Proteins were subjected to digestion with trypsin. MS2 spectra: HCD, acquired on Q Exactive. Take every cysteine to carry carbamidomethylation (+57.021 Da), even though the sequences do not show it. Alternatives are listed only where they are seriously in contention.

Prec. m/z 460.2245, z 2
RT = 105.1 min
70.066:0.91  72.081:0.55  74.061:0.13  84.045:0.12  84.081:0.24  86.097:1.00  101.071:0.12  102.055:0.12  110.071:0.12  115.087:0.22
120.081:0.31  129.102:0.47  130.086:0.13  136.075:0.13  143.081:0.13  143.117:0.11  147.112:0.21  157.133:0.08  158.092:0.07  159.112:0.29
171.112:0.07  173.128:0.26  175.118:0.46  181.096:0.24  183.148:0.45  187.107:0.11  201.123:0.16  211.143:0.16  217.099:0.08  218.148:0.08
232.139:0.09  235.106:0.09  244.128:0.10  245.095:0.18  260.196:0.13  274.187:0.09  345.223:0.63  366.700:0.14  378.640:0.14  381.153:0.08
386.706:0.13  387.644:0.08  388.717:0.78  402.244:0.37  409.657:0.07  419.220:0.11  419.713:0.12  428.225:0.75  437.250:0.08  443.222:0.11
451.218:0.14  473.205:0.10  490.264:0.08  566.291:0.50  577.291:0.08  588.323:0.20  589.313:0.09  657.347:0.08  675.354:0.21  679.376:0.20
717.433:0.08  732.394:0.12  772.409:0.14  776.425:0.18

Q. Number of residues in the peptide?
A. 8 residues in total.

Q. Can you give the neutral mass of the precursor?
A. With 1.00728 as the proton mass, (m/z − 1.00728) × 2 = 918.434 Da.

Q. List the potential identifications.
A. M(ox)PSWGAVR, almost certain, 99%

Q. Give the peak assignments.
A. 70.066 = Imm-P, 428.225 = precursor-CH4SO^2, 345.223 = y3, 72.081 = Imm-V, 175.118 = y1, 402.244 = y4, 181.096 = b2-CH4SO, 675.354 = y6, 588.323 = y5, 245.095 = b2, 451.218 = precursor-H2O^2, 772.409 = y7, 386.706 = y7^2, 274.187 = y2, 217.099 = a2, 657.347 = y6-H2O, 158.092 = y1-NH3

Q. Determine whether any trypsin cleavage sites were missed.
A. Count: 0.

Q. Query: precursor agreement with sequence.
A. The calculated m/z equals 460.2264; accordingly, the error equals -4.0 ppm.

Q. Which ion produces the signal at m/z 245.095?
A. That's b2 at m/z 245.095, in other words the first 2 residues (MP), charge 1+.

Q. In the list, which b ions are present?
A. b2.